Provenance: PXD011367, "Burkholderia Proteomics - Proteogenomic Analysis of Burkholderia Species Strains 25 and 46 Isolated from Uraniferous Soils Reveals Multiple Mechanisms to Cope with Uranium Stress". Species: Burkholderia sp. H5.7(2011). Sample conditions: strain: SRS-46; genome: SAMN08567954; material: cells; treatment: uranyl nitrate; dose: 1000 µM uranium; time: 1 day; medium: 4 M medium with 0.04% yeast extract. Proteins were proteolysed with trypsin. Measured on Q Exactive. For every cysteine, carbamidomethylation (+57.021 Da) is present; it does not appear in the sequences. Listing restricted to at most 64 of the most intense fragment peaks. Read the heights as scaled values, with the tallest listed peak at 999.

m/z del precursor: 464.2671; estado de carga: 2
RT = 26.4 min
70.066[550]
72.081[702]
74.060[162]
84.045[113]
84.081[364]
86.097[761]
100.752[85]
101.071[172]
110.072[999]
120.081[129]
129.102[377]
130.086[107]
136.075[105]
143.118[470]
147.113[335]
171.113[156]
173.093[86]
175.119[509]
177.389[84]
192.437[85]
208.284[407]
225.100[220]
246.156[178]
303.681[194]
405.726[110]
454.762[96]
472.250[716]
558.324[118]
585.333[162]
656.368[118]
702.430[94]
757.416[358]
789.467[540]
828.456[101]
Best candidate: VATALPEAR - near certain
Molecular formula: C40H70N12O13
Observed mass: 926.520 Da
Order not fixed by the main ion series: P6-E7
Annotated peaks: 175.119 = y1, 246.156 = y2, 472.250 = y4, 585.333 = y5, 656.368 = y6, 757.416 = y7, 828.456 = y8, 171.113 = b2, 405.726 = y8-18^2, 143.118 = a2, 173.093 = internal-AT, 70.066 = imm(P), 72.081 = imm(V), 74.060 = imm(T), 84.045 = imm(E-18), 86.097 = imm(L/I)